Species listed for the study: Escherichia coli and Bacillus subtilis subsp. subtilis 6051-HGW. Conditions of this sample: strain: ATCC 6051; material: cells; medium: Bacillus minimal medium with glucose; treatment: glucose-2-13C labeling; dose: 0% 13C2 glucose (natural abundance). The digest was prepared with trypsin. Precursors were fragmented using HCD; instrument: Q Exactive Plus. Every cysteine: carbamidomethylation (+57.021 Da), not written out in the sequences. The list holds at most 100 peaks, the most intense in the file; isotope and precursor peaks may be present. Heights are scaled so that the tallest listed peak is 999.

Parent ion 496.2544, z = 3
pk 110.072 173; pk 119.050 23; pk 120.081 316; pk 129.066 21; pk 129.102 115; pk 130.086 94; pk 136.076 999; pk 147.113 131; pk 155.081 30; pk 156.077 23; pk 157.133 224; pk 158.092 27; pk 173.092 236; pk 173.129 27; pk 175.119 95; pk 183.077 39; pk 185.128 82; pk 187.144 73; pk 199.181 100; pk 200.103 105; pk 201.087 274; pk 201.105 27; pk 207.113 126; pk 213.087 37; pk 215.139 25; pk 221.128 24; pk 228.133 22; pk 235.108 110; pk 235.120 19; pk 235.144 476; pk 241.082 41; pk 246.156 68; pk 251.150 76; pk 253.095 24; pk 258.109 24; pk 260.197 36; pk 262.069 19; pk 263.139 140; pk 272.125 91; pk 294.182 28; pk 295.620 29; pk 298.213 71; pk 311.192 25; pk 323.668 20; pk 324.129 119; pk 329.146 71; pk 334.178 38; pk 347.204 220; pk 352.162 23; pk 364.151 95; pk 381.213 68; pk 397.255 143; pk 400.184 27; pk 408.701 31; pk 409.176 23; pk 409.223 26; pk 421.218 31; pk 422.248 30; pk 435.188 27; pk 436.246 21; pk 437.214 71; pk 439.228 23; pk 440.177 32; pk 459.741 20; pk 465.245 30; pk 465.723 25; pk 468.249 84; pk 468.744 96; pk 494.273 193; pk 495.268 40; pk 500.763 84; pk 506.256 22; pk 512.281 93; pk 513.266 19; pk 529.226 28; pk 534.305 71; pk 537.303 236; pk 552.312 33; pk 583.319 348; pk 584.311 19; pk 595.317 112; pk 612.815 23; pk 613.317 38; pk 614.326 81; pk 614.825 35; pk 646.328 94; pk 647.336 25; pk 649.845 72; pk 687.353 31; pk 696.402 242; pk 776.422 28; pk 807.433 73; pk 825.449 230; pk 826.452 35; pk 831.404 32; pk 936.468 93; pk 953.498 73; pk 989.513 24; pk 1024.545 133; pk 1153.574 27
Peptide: VYAEAQEIADHLK
Estimated confidence: 99%
Chemical formula: C66H103N17O22
Bond coverage: 11 of 12
Measured neutral mass: 1485.741 Da
Fragment matches:
ion	m/z
imm(H)	110.072
y1-H2O	129.102
y1-NH3	130.086
imm(Y)	136.076
y1	147.113
internal-IA-CO	157.133
internal-AE-CO	173.092
internal-AE-H2O	183.077
internal-IA	185.128
internal-AQ	200.103
internal-AE	201.087
internal-AQ isotope	201.105
internal-YA-CO	207.113
internal-YA	235.108
a2	235.144
internal-HL	251.150
internal-DH	253.095
internal-QE	258.109
y2	260.197
b2	263.139
internal-AEA	272.125
internal-ADH	324.129
internal-EAQ	329.146
b3	334.178
internal-YAE	364.151
y3	397.255
internal-AEAQ	400.184
internal-YAEA	435.188
internal-IADH	437.214
y8-H2O^2	468.249
y8-NH3^2	468.744
y4-H2O	494.273
y4	512.281
y5	583.319
y11^2	612.815
y6	696.402
y7-H2O	807.433
y7	825.449
y7 isotope	826.452
y8-NH3	936.468
y8	953.498
y9	1024.545
y10	1153.574